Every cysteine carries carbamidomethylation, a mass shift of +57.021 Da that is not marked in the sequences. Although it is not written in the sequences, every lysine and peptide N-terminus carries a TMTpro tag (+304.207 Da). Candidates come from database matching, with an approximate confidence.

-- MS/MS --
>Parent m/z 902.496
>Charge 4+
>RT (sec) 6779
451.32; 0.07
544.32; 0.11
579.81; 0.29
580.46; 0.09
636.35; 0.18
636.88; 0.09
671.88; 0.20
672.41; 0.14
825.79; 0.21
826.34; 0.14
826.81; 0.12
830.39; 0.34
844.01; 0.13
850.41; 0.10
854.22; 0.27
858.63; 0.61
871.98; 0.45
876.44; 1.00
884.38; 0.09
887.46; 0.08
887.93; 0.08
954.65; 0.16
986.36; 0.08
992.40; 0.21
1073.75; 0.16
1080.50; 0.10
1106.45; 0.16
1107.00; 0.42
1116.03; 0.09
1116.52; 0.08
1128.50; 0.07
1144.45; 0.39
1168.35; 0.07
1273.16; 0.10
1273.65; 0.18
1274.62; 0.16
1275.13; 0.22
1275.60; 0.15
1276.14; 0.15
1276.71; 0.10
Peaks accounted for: 1168.35 y19^2+, 1275.13 b18^2+
Ranked matches:
1) QILVSELALAENTNEDKAEALLDEVLAS - 0.60
Measured neutral mass: 3605.955 Da

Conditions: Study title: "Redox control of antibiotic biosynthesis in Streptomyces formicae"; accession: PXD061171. Taxon: Streptomyces formicae. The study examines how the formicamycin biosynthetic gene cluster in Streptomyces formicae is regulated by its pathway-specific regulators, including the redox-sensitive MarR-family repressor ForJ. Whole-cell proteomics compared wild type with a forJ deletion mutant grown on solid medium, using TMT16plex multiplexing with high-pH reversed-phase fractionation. Sample conditions: material: whole-cell biomass; medium: SFM agar; time: 5 days growth. The proteins underwent trypsin digestion. Fragmentation by CID; spectra measured on Orbitrap Eclipse. The fragment scans are low resolution (about ±0.5 m/z).